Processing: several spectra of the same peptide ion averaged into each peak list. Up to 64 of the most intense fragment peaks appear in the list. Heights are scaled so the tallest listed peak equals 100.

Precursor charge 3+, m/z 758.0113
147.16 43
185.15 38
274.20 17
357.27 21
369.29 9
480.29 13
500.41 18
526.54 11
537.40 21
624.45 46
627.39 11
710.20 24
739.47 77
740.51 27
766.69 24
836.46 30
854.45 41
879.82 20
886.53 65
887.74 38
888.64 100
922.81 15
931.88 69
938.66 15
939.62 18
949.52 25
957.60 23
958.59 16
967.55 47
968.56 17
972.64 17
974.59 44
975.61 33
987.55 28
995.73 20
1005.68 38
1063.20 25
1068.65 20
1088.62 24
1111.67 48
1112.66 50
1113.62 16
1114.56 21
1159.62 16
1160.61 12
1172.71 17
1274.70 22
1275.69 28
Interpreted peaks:
147.16: y1
975.61: y8
1112.66: y9
1275.69: y10
888.64: y15^2
931.88: y16^2
1005.68: y17^2
1063.20: y18^2
949.52: b16^2
357.27: y3-H2O
957.60: y8-H2O
1113.62: y9 isotope
ID: FDFSWGDAAYHQETLEN[+0.9840]LK 65%; or FDFSWGDAAYHQ[+0.9840]ETLENLK 30%

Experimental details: The sample is from Zea mays. Fragmentation = HCD. The fragment scans are low resolution (about ±0.5 m/z).